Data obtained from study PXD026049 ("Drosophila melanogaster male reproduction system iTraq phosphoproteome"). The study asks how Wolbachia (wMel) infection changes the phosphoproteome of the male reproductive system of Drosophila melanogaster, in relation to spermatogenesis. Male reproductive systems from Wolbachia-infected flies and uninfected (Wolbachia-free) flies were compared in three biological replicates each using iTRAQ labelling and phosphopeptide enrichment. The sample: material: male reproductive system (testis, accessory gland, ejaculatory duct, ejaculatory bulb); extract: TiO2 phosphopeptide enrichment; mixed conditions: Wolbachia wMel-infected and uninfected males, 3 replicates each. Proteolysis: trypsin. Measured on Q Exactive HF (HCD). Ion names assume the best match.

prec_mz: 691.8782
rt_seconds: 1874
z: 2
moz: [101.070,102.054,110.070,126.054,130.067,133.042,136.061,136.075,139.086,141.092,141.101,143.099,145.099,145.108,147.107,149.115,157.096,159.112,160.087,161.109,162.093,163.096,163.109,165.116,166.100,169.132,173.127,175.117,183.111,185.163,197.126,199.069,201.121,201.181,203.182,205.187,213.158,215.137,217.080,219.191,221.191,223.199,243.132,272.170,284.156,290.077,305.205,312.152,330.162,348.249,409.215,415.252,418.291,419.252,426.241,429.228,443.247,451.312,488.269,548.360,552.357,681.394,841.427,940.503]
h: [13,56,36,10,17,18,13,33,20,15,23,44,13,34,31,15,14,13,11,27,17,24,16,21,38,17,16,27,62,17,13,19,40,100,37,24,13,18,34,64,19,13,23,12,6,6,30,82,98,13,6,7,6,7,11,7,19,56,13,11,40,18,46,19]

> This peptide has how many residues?
Number of residues: 9.

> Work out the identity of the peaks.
[(330.162, "b3"), (312.152, "b3-H2O"), (183.111, "b2-H2O"), (102.054, "Imm-E"), (451.312, "y1"), (841.427, "y4"), (201.121, "b2"), (552.357, "y2"), (940.503, "y5"), (443.247, "b4"), (681.394, "y3"), (133.042, "Imm-C(cam)"), (173.127, "a2"), (415.252, "a4"), (429.228, "int SELV")]

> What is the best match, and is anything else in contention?
1. LSELVC(+57.02)ETK(+304.21) (prob. 0.99)

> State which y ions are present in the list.
y1, y2, y3, y4 and y5.

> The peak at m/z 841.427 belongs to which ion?
The ion observed at m/z 841.427 is y4. It represents the last 4 residues (CETK), charge 1+.

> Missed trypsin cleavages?
None.